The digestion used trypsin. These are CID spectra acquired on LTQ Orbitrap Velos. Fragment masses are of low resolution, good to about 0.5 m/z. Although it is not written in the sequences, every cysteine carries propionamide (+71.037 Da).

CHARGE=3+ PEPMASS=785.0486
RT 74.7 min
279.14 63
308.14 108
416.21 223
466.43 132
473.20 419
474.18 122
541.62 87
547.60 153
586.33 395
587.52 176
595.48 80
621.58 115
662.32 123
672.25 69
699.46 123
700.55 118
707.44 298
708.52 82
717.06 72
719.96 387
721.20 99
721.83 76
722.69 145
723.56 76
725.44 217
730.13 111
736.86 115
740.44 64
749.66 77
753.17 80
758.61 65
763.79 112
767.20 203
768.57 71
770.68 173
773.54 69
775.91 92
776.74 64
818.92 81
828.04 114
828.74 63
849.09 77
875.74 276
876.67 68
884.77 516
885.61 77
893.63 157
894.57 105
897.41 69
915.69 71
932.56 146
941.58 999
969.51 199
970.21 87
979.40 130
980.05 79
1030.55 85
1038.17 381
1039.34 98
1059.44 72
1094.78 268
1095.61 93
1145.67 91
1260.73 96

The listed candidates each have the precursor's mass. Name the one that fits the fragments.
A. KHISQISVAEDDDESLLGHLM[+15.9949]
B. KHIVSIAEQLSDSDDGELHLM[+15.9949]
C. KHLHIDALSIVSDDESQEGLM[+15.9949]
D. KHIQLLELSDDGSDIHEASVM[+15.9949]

A, that is, KHISQISVAEDDDESLLGHLM[+15.9949].

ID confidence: high, 99%
Fragment ions:
279.14	y2
416.21	y3
473.20	y4
586.33	y5
699.46	y6
1030.55	y9
1145.67	y10
466.43	b4
707.44	b6
893.63	b8
547.60	b10 2+
662.32	b12 2+
719.96	b13 2+
828.04	b15 2+
884.77	b16 2+
969.51	b18 2+
1038.17	b19 2+
1094.78	b20 2+
768.57	y7-H2O
897.41	y8-H2O
721.83	y13-H2O 2+
818.92	b15-H2O 2+
474.18	y4 isotope
587.52	y5 isotope
708.52	b6 isotope
894.57	b8 isotope